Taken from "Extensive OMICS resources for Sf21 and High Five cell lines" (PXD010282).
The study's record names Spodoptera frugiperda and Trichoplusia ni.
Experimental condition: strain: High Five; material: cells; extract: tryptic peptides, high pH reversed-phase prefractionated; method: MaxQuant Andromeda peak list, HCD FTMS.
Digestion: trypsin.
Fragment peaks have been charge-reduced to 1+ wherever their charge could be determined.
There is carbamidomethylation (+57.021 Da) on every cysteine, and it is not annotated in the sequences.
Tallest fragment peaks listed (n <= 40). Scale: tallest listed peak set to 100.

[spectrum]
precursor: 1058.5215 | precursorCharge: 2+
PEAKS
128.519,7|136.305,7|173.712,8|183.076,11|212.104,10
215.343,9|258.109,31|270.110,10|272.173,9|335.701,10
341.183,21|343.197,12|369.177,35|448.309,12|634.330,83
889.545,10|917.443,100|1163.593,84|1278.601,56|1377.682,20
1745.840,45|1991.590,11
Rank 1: EAGIPDGVVN[Deamidated]FVPADGPTFGR (70%); EAGLPDGVVN[Deamidated]FVPADGPTFGR (15%)
Neutral mass: 2115.028 Da
Annotation for the first candidate: 917.443 [y9]; 1163.593 [y11]; 634.330 [y6]; 1278.601 [y12]; 1745.840 [y17]; 369.177 [int(PDGV)]; 258.109 [b3]; 1377.682 [y13]; 183.076 [b2-H2O]; 270.110 [int(PDG)]